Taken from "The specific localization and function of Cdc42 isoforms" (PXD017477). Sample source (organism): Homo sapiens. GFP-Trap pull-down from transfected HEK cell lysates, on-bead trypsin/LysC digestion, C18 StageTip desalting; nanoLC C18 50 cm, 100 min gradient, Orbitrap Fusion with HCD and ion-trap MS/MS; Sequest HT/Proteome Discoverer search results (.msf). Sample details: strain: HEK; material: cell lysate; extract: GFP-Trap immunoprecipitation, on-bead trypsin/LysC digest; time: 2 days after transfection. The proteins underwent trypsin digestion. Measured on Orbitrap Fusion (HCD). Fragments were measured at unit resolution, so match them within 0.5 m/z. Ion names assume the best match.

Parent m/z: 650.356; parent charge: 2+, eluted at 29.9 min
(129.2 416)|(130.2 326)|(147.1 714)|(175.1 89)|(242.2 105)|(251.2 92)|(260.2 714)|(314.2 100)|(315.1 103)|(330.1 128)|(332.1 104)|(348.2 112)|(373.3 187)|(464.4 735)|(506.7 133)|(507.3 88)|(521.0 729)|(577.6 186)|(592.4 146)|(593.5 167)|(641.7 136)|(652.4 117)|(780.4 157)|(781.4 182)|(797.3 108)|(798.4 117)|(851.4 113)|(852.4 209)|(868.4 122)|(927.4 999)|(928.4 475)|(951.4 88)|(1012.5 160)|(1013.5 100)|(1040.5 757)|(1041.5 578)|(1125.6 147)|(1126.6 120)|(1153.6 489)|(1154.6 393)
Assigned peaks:
147.1	y1
260.2	y2
373.3	y3
251.2	b2
798.4	b6
927.4	b7
464.4	b7^2
1040.5	b8
521.0	b8^2
1153.6	b9
129.2	y1-H2O
242.2	y2-H2O
780.4	b6-H2O
781.4	b6-NH3
1012.5	a8
1125.6	a9
928.4	b7+i
1041.5	b8+i
1154.6	b9+i
Match: LHREDFEILK [0.50] / LHREDFEIIK [0.50]
Mass alone cannot separate the I and L versions.